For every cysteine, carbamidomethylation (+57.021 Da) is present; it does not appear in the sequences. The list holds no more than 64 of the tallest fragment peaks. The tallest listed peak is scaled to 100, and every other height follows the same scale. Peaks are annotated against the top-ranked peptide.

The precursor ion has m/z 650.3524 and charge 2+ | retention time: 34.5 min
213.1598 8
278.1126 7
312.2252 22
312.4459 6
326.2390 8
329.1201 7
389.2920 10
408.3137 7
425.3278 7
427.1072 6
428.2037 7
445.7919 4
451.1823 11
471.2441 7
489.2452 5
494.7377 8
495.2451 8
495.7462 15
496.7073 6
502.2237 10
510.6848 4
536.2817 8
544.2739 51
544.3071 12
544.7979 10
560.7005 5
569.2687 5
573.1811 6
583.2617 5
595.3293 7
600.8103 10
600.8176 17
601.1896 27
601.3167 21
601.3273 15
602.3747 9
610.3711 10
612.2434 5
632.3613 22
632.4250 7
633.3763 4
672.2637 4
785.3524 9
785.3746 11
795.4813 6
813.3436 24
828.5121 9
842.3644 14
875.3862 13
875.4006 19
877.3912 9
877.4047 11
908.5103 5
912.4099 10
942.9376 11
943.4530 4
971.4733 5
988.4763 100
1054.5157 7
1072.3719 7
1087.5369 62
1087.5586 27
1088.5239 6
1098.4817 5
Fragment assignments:
- b2, 213.16
- b3, 312.23
- y7^2, 494.74
- y8^2, 544.27
- int. LVLY(ph), 569.27
- y9^2, 600.82
- int. LY(ph)DE, 601.19
- y9^2 isotope, 601.32
- y5, 632.36
- y6, 875.39
- b7, 912.41
- y7, 988.48
- y8, 1087.54
Proposed peptides: {"VLVLY(ph)DEIKK": "50%", "VLVLY(ph)DELKK": "50%"}
Leucine and isoleucine cannot be told apart here.
Observed mass: 1298.690 Da

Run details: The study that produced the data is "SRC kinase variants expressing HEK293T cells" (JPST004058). The sample originates from Homo sapiens. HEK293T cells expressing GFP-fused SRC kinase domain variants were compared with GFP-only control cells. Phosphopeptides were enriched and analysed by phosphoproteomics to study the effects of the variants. Sample conditions: strain: HEK293T; material: cell lysate; extract: TiO2 phosphopeptide enrichment. Digestion enzyme: trypsin.